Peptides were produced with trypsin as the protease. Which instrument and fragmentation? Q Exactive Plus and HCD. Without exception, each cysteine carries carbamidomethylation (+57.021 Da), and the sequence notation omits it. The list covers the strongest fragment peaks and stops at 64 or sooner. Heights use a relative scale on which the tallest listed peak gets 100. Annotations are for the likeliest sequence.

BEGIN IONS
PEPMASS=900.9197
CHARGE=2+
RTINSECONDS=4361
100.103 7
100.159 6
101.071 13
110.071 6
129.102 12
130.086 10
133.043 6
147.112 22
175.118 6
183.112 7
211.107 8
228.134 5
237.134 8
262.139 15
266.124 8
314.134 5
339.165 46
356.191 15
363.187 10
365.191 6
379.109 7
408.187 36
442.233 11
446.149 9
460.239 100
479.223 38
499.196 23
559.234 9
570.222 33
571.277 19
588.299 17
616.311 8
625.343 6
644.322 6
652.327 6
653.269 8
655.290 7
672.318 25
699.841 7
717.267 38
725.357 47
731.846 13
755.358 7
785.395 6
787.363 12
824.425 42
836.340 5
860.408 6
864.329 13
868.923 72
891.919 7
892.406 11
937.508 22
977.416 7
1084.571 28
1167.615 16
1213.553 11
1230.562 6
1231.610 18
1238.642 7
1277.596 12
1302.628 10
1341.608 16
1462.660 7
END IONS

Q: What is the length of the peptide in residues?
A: Number of residues: 15.

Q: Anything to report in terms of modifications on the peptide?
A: Yes, the following: cyclisation to pyroglutamate on the N-terminus and oxidation on M6.

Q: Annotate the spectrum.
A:
mz,ion
101.071,immonium Q
110.071,immonium H
129.102,y1-H2O
130.086,y1-NH3
133.043,immonium C(cam)
147.112,y1
183.112,a2
211.107,b2
228.134,VQ internal
237.134,VH internal
262.139,y2
266.124,HQ internal
314.134,PTD internal
339.165,b3
363.187,y3
365.191,VHQ internal
379.109,CAM[Oxidation] internal
442.233,y4-H2O
460.239,y4
499.196,b4
571.277,y5-NH3
588.299,y5
616.311,y10^2+
653.269,b6-CH4SO
699.841,y12-CH4SO^2+
717.267,b6
725.357,y6
731.846,y12^2+
787.363,y13-NH3^2+
824.425,y7
836.340,a7
864.329,b7
868.923,prec-CH4SO^2+
891.919,prec-H2O^2+
892.406,prec-NH3^2+
937.508,y8
977.416,b8
1084.571,y9
1167.615,y10-CH4SO
1213.553,b10
1231.610,y10
1238.642,y11-CH4SO
1341.608,b11
1462.660,y12

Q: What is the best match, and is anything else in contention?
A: {"[Gln->pyro-Glu]-QVQCAM[Oxidation]FIVHQPTDK": "90%"}

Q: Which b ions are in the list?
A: b2, b3, b4, b6, b7, b8, b10 and b11.

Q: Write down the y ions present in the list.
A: y1, y2, y3, y4, y5, y6, y7, y8, y9, y10 and y12.